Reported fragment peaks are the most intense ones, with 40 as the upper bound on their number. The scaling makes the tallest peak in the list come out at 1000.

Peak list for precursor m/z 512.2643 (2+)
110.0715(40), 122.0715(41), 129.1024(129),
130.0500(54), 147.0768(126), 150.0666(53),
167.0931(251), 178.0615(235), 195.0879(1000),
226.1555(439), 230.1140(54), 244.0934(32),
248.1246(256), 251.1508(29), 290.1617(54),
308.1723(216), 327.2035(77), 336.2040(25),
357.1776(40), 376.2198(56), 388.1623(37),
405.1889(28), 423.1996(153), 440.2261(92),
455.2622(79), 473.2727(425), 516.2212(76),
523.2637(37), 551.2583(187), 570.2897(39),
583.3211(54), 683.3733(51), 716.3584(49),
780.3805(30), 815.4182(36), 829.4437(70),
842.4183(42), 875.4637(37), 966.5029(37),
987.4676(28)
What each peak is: 147.08: y1 +Q; 248.12: y2 +T; 376.22: y3 +K; 473.27: y4 +P; 716.36: y6 +DQ; 829.44: y7 +L; 966.50: y8 +H; 195.09: b2 +GH; 308.17: b3 +L; 423.20: b4 +D; 551.26: b5 +Q; 130.05: y1-NH3; 230.11: y2-H2O; 455.26: y4-H2O; 583.32: y5-H2O; 290.16: b3-H2O; 405.19: b4-H2O; 167.09: a2; 523.26: a5; 226.16: internal PK; 244.09: internal DQ; 251.15: internal HL; 327.20: internal PKT; 357.18: internal LDQ; 110.07: immonium H
Putative IDs:
1. GHLDQPKTQ - confident
Formula: C43H70N14O15 | Calculated monoisotopic mass: 1022.5145 Da | Precursor error: -0.4 ppm | Matched intensity: 80% | Bond coverage: 8 of 8 | Protein: Probable aconitate hydratase, mitochondrial (aco-2, P34455) | Residues: 69-77 | Order taken from the database: none

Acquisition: Species: Caenorhabditis elegans. Experimental condition: strain: syp-4::ha(ie29); gfp::cosa-1(meIs8); genotype: HA-tagged SYP-4, GFP-tagged COSA-1; material: meiotic nuclei from germline; time: young adult (48 hours after L1); medium: peptone-enriched nematode growth medium with E. coli OP50; treatment: bait: anti-HA antibody (SYP-4::HA); extract: anti-HA immunoprecipitation, in-gel digestion. Digestion of the proteins employed chymotrypsin.